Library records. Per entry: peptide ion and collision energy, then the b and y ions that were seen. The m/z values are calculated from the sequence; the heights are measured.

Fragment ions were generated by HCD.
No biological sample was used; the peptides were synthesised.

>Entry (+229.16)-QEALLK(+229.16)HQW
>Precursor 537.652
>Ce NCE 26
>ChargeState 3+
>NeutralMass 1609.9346
Mz: 205.0972; ab: 114; id: y1
Mz: 333.1557; ab: 1136; id: y2
Mz: 358.2288; ab: 114; id: b1
Mz: 414.2399; ab: 341; id: y4²⁺
Mz: 470.2146; ab: 1477; id: y3
Mz: 470.7820; ab: 568; id: y5²⁺
Mz: 487.2714; ab: 682; id: b2
Mz: 527.3240; ab: 227; id: y6²⁺
Mz: 558.3085; ab: 1023; id: b3
Mz: 562.8425; ab: 455; id: y7²⁺
Mz: 571.3709; ab: 8523; id: b6²⁺
Mz: 627.3638; ab: 114; id: y8²⁺
Mz: 639.9003; ab: 9999; id: b7²⁺
Mz: 671.3926; ab: 1364; id: b4
Mz: 703.9296; ab: 455; id: b8²⁺
Mz: 784.4766; ab: 455; id: b5
Mz: 827.4725; ab: 568; id: y4
Mz: 940.5566; ab: 227; id: y5
//

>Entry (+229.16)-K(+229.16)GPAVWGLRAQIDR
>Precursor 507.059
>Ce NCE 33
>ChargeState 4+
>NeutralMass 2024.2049
Mz: 175.1190; ab: 4799; id: y1
Mz: 294.2177; ab: 1200; id: b1²⁺
Mz: 301.6665; ab: 100; id: y5²⁺
Mz: 310.1823; ab: 100; id: y8³⁺
Mz: 322.7284; ab: 500; id: b2²⁺
Mz: 403.2299; ab: 200; id: y3
Mz: 406.7733; ab: 1200; id: b4²⁺
Mz: 456.3076; ab: 1999; id: b5²⁺
Mz: 464.7698; ab: 200; id: y8²⁺
Mz: 475.3028; ab: 1100; id: b9³⁺
Mz: 531.2885; ab: 600; id: y4
Mz: 541.6680; ab: 900; id: b11³⁺
Mz: 549.3472; ab: 600; id: b6²⁺
Mz: 557.8094; ab: 200; id: y9²⁺
Mz: 577.8580; ab: 1999; id: b7²⁺
Mz: 579.3627; ab: 500; id: b12³⁺
Mz: 602.3256; ab: 1000; id: y5
Mz: 617.7050; ab: 9999; id: b13³⁺
Mz: 634.4000; ab: 800; id: b8²⁺
Mz: 642.8622; ab: 200; id: y11²⁺
Mz: 691.3886; ab: 400; id: y12²⁺
Mz: 719.8993; ab: 800; id: y13²⁺
//

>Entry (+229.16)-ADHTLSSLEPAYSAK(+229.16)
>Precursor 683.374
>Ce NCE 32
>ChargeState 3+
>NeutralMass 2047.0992
Mz: 277.1502; ab: 600; id: b3²⁺
Mz: 301.2073; ab: 200; id: b1
Mz: 327.6741; ab: 3000; id: b4²⁺
Mz: 349.2077; ab: 200; id: y4²⁺
Mz: 376.2757; ab: 3100; id: y1
Mz: 384.2161; ab: 2199; id: b5²⁺
Mz: 416.2343; ab: 1200; id: b2
Mz: 427.7321; ab: 2500; id: b6²⁺
Mz: 433.2527; ab: 2600; id: y6²⁺
Mz: 447.3128; ab: 2800; id: y2
Mz: 471.2481; ab: 2300; id: b7²⁺
Mz: 527.7902; ab: 700; id: b8²⁺
Mz: 534.3448; ab: 5698; id: y3
Mz: 553.2932; ab: 1100; id: b3
Mz: 592.3115; ab: 3300; id: b9²⁺
Mz: 640.8378; ab: 1000; id: b10²⁺
Mz: 654.3409; ab: 1400; id: b4
Mz: 676.3564; ab: 400; id: b11²⁺
Mz: 697.4082; ab: 5000; id: y4
Mz: 767.4249; ab: 1300; id: b5
Mz: 768.4453; ab: 2700; id: y5
Mz: 854.4570; ab: 800; id: b6
Mz: 865.4981; ab: 9999; id: y6
Mz: 941.4890; ab: 800; id: b7
Mz: 994.5406; ab: 1100; id: y7
Mz: 1054.5730; ab: 800; id: b8
Mz: 1107.6248; ab: 200; id: y8
Mz: 1183.6156; ab: 2900; id: b9
Mz: 1194.6567; ab: 200; id: y9
Mz: 1281.6888; ab: 200; id: y10
Mz: 1351.7056; ab: 100; id: b11
//

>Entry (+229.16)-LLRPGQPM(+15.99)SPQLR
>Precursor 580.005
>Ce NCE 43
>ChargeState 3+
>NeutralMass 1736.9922
Mz: 175.1190; ab: 9999; id: y1
Mz: 257.1608; ab: 500; id: y4²⁺
Mz: 288.2030; ab: 1300; id: y2
Mz: 306.7234; ab: 2199; id: b3²⁺
Mz: 343.2543; ab: 5698; id: b1
Mz: 383.7605; ab: 1600; id: b5²⁺
Mz: 416.2616; ab: 400; id: y3
Mz: 447.7898; ab: 6801; id: b6²⁺
Mz: 456.3383; ab: 4299; id: b2
Mz: 513.3143; ab: 8100; id: y4
Mz: 569.8339; ab: 1100; id: b8²⁺
Mz: 600.3464; ab: 4599; id: y5
Mz: 612.4395; ab: 600; id: b3
Mz: 613.3499; ab: 1100; id: b9²⁺
Mz: 747.3818; ab: 400; id: y6
Mz: 766.5137; ab: 900; id: b5
Mz: 782.4476; ab: 400; id: b12²⁺
Mz: 894.5723; ab: 400; id: b6
//

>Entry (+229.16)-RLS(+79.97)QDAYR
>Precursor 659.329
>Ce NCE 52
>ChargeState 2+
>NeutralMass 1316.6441
Mz: 175.1190; ab: 9999; id: y1
Mz: 338.1823; ab: 1000; id: y2
Mz: 386.2713; ab: 2500; id: b1
Mz: 409.2194; ab: 6801; id: y3
Mz: 499.3554; ab: 300; id: b2
Mz: 524.2463; ab: 500; id: y4
Mz: 652.3049; ab: 400; id: y5
//

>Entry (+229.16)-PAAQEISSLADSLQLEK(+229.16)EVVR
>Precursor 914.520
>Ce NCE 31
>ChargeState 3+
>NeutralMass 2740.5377
Mz: 175.1190; ab: 2632; id: y1
Mz: 373.2558; ab: 1053; id: y3
Mz: 398.2601; ab: 1053; id: b2
Mz: 430.2818; ab: 1578; id: y5²⁺
Mz: 469.2972; ab: 1578; id: b3
Mz: 502.2984; ab: 526; id: y4
Mz: 597.3558; ab: 526; id: b4
Mz: 715.4324; ab: 9999; id: y10²⁺
Mz: 726.3984; ab: 2106; id: b5
Mz: 808.4645; ab: 1053; id: y12²⁺
Mz: 839.4824; ab: 1578; id: b6
Mz: 926.5145; ab: 526; id: b7
Mz: 952.0385; ab: 1578; id: y15²⁺
Mz: 988.5989; ab: 1053; id: y6
Mz: 1008.5806; ab: 1578; id: y16²⁺
Mz: 1013.5465; ab: 1053; id: b8
Mz: 1073.1018; ab: 1053; id: y17²⁺
Mz: 1101.6830; ab: 1053; id: y7
Mz: 1126.6306; ab: 1053; id: b9
Mz: 1137.1311; ab: 1053; id: y18²⁺
Mz: 1172.6497; ab: 1578; id: y19²⁺
Mz: 1185.1519; ab: 1053; id: b18²⁺
Mz: 1197.6677; ab: 526; id: b10
Mz: 1208.1682; ab: 1053; id: y20²⁺
Mz: 1229.7415; ab: 1578; id: y8
Mz: 1234.6860; ab: 1053; id: b19²⁺
Mz: 1284.2202; ab: 3156; id: b20²⁺
Mz: 1312.6946; ab: 3156; id: b11
Mz: 1399.7267; ab: 526; id: b12
Mz: 1429.8575; ab: 526; id: y10
//

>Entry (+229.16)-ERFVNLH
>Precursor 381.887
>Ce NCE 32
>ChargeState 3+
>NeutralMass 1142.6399
Mz: 156.0768; ab: 9799; id: y1
Mz: 258.1606; ab: 1400; id: b2²⁺
Mz: 269.1608; ab: 500; id: y2
Mz: 331.6948; ab: 600; id: b3²⁺
Mz: 359.2128; ab: 500; id: b1
Mz: 381.2290; ab: 900; id: b4²⁺
Mz: 383.2037; ab: 400; id: y3
Mz: 393.2245; ab: 100; id: y6²⁺
Mz: 438.2505; ab: 9999; id: b5²⁺
Mz: 482.2722; ab: 300; id: y4
Mz: 494.7925; ab: 1100; id: b6²⁺
Mz: 515.3139; ab: 100; id: b2
Mz: 761.4507; ab: 200; id: b4
Mz: 875.4937; ab: 1300; id: b5
//

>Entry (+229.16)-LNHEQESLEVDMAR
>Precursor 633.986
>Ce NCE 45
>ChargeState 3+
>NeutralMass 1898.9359
Mz: 175.1190; ab: 3401; id: y1
Mz: 246.1561; ab: 500; id: y2
Mz: 297.6817; ab: 2300; id: b3²⁺
Mz: 343.2543; ab: 3000; id: b1
Mz: 362.2030; ab: 1999; id: b4²⁺
Mz: 377.1966; ab: 4199; id: y3
Mz: 426.2323; ab: 900; id: b5²⁺
Mz: 457.2972; ab: 9999; id: b2
Mz: 490.7536; ab: 400; id: b6²⁺
Mz: 492.2235; ab: 800; id: y4
Mz: 534.2696; ab: 300; id: b7²⁺
Mz: 591.2919; ab: 1100; id: y5
Mz: 594.3561; ab: 2199; id: b3
Mz: 720.3345; ab: 900; id: y6
Mz: 723.3987; ab: 900; id: b4
Mz: 833.4186; ab: 400; id: y7
Mz: 851.4573; ab: 100; id: b5
Mz: 920.4506; ab: 600; id: y8
Mz: 1049.4932; ab: 300; id: y9
//